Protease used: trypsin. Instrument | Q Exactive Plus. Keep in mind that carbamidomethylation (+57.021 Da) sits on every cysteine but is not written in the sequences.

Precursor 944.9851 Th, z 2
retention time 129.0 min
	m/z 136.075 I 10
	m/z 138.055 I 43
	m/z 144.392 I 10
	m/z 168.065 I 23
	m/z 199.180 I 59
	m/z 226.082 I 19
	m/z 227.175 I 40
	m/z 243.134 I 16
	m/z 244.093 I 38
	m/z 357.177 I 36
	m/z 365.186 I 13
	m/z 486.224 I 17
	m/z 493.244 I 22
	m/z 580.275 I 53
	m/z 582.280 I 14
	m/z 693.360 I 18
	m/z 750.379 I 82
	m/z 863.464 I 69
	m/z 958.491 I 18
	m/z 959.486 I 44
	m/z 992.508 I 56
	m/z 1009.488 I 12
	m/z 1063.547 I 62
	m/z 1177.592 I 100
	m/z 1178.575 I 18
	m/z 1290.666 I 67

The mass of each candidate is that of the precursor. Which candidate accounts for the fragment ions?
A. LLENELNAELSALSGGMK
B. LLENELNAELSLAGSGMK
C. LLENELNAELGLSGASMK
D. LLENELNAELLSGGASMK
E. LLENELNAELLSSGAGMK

C
Matching b and y ions: 7 for A, 7 for B, 11 for C, 9 for D and 7 for E.

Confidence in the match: 99%
Assignments:
- a2, 199.180
- int EN-H2O, 226.082
- b2, 227.175
- int LE, 243.134
- int EN, 244.093
- int LEN, 357.177
- y3, 365.186
- y5, 493.244
- y6, 580.275
- b5-NH3, 582.280
- y7, 693.360
- y8, 750.379
- y9, 863.464
- y10, 992.508
- b9-NH3, 1009.488
- y11, 1063.547
- y12, 1177.592
- y13, 1290.666